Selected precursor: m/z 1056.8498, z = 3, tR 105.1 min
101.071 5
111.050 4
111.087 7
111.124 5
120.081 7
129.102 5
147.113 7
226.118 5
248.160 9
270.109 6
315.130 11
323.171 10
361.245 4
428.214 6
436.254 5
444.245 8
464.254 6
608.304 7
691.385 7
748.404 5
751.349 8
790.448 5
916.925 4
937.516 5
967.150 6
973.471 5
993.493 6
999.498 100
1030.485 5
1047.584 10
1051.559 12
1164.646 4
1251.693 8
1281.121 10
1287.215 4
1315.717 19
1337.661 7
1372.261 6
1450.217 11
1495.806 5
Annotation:
- y1 +K, 147.113
- y2 +T, 248.160
- y3 +L, 361.245
- y4 +C, 464.254
- y6 +NL, 691.385
- y7 +V, 790.448
- y8 +F, 937.516
- y9 +N, 1051.559
- y10 +I, 1164.646
- y13 +PSF, 1495.806
- y13++, 748.404
- y22++, 1281.121
- y23++ +L, 1337.661
- y25++ +PQ, 1450.217
- y25+++, 967.150
- y26+++ +P, 999.498
- b3 +GDP, 270.109
- b6 +PQL, 608.304
- y1-H2O, 129.102
- internal PQ, 226.118
- internal PPQ, 323.171
- internal PPQL, 436.254
- imm. Q, 101.071
- imm. F, 120.081
First choice: GDPPQLSNSEEREFSPSFINFVNLCLTK
Certainty: 0.90
Also possible: none
PTMs: none
Calculated mass: 3167.5234 Da
Precursor mass error: +1.3 ppm
Intensity explained: 69%
Bond coverage: 14 of 27
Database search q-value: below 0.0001
Source protein: Dual specificity mitogen-activated protein kinase kinase 4 (Map2k4, P47809)
Protein's organism: Mus musculus

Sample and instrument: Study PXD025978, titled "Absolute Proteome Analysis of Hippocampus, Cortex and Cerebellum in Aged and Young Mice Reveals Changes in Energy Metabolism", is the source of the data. Derived from Mus musculus. Experimental condition: strain: C57BL/10J; extract: SDS lysate, MED FASP LysC and trypsin digest. Proteolysis: trypsin. The instrument was Q Exactive HF, and the fragmentation method was HCD.